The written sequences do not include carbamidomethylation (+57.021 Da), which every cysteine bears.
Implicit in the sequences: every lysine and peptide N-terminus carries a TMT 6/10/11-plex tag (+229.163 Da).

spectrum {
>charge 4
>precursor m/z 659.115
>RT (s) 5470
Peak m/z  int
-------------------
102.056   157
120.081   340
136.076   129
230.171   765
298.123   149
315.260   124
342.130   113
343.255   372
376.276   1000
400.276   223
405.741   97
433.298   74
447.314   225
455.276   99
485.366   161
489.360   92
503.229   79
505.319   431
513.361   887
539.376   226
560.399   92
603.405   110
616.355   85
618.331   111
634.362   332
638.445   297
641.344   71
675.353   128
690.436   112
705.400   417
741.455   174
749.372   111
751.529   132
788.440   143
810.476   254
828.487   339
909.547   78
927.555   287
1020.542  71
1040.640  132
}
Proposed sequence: LGIPMSVLM(ox)GANIASEVAEEK
Certainty: 0.99
Monoisotopic mass: 2632.4222 Da
Intensity explained: 68%
Bonds covered: 12 of 20
Source protein: Glycerol-3-phosphate dehydrogenase [NAD(+)], cytoplasmic (Gpd1, P13707)
Residues: 140-160
Taxon: Mus musculus
Precursor neutral mass: 2632.431 Da
Assigned peaks: 102.056 = immonium E, 230.171 = tag ion, 315.260 = a1, 343.255 = b1, 376.276 = y1, 400.276 = b2, 485.366 = a3, 505.319 = y2, 513.361 = b3, 616.355 = y3-H2O, 634.362 = y3, 705.400 = y4, 741.455 = b5, 810.476 = b6-H2O, 828.487 = b6, 909.547 = b7-H2O, 927.555 = b7, 1020.542 = y7, 1040.640 = b8
Likely also present: IPVVLPEDEGIYTAFASNIK, 4+, precursor 659.38. Ions: 489.360 = y2, 539.376 = b3, 603.405 = y3, 638.445 = b4, 690.436 = y4, 751.529 = b5

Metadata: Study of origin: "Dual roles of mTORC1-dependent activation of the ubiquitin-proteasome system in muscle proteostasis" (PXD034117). Organism: Mus musculus. Conditions of this sample: material: skeletal muscle. The protein sample was treated with trypsin for digestion. Instrument = Q Exactive HF.